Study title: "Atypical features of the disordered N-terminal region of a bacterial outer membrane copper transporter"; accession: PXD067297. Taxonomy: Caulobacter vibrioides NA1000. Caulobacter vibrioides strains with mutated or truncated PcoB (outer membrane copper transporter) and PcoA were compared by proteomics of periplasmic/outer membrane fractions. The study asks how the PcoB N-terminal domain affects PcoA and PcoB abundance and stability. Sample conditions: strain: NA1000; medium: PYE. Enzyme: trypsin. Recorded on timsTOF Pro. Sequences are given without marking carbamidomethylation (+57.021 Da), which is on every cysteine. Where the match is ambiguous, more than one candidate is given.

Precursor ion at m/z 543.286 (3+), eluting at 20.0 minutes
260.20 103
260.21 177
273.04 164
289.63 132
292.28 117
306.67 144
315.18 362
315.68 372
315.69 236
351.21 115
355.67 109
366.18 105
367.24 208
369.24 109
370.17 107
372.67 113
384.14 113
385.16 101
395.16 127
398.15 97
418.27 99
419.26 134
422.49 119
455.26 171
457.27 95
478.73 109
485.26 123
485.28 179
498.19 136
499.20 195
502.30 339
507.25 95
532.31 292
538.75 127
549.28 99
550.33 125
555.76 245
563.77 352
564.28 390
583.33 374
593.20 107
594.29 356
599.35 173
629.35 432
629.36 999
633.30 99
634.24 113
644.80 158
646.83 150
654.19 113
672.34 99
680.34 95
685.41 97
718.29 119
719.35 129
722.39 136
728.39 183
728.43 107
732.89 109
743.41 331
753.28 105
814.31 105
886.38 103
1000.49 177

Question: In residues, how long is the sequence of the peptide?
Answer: 15 amino acid residues.

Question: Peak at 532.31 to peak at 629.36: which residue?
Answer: Observed difference: 97.05. Matching residue: proline (P). Residue mass: 97.05.

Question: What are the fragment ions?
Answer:
y2 260.20
y4 418.27
y5 532.31
y6 629.36
y6^2 315.18
y7 743.41
y11^2 563.77
y14^2 732.89
b4 502.30
b5 599.35
y6-17^2 306.67
b4-17 485.28
int PNSA 370.17
int PNGDN 498.19
int PLPNGD 594.29
y11^2+i 564.28

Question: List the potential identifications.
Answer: YKPLPNGDNPNSAIK 99%